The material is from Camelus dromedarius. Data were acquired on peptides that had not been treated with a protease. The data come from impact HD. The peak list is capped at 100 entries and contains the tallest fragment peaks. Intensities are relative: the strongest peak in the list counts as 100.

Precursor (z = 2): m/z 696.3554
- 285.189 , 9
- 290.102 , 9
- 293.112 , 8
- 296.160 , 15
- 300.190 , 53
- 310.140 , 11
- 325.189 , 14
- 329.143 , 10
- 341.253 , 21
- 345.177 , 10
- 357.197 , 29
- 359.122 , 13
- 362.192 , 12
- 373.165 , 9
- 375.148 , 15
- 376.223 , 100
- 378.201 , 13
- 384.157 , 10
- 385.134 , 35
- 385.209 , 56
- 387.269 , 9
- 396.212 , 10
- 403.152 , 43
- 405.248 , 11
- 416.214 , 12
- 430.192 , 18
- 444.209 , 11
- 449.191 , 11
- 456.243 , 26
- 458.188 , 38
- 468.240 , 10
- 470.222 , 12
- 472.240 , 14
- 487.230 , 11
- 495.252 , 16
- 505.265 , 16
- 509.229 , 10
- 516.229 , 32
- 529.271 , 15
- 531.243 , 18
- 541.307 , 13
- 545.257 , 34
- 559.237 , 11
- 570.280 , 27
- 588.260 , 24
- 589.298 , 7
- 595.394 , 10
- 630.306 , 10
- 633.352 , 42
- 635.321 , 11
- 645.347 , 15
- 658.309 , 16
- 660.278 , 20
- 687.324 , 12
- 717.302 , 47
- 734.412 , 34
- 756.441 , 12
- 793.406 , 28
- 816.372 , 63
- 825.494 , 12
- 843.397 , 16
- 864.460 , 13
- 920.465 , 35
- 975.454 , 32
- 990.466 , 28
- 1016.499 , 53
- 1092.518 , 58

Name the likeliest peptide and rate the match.
* SIVGDGETKEPFL (prob. 0.99)

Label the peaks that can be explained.
| m/z | ion |
|---|---|
| 300.190 | b3 |
| 329.143 | int. VGDG |
| 359.122 | int. GDGE |
| 376.223 | y3 |
| 385.209 | int. IVGD |
| 416.214 | int. GETK |
| 456.243 | int. TKEP |
| 472.240 | b5 |
| 505.265 | y4 |
| 529.271 | b6 |
| 630.306 | a7 |
| 633.352 | y5 |
| 658.309 | b7 |
| 734.412 | y6 |
| 920.465 | y8 |
| 1016.499 | b10 |
| 1092.518 | y10 |